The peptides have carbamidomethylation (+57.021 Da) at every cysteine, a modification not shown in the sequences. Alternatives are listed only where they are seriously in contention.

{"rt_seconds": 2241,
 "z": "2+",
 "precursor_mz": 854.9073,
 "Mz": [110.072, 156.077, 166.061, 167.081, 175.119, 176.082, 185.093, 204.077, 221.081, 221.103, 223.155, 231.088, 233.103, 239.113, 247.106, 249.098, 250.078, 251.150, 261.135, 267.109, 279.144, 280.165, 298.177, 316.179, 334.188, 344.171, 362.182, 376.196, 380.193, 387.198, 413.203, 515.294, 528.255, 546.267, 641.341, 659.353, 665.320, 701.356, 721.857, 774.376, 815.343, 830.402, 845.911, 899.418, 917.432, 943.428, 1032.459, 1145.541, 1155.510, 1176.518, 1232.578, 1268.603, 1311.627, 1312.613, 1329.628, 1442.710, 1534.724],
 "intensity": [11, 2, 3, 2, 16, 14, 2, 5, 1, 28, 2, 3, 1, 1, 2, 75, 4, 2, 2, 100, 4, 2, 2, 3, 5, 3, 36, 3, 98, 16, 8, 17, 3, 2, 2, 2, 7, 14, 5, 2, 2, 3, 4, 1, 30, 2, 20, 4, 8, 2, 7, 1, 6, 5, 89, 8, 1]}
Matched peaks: 175.119 y1+ | 387.198 y3+ | 515.294 y4+ | 701.356 y6+ | 830.402 y7+ | 917.432 y8+ | 1032.459 y9+ | 1145.541 y10+ | 1232.578 y11+ | 1329.628 y12+ | 665.320 y12++ | 1442.710 y13+ | 721.857 y13++ | 267.109 b2+ | 380.193 b3+ | 899.418 y8-H2O+ | 1311.627 y12-H2O+ | 249.098 b2-H2O+ | 362.182 b3-H2O+ | 546.267 b5-H2O+ | 659.353 b6-H2O+ | 774.376 b7-H2O+ | 1176.518 b11-H2O+ | 239.113 a2+ | 845.911 p-H2O++ | 167.081 internal PS-H2O | 185.093 internal PS | 223.155 internal HL-CO | 251.150 internal HL | 280.165 internal LPS-H2O | 298.177 internal LPS | 413.203 internal PSID | 110.072 H immonium
ID: EHLPSIDSEGEKPDR
Certainty: high, 99%
Modifications: none; Chemical formula: C71H113N21O28; Theoretical neutral mass: 1707.8064 Da; Cleavages seen: 11 of 14; From protein: Break repair meiotic recombinase recruitment factor 1 (BRME1, Q0VDD7); Location: 235-249; Protein's organism: Homo sapiens; Observed mass: 1707.800 Da; Order not fixed by the main ion series: E1-H2, G10-E11, P13-D14

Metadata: The sample is from Homo sapiens. Proteolysis: trypsin. Fragmentation was carried out by HCD.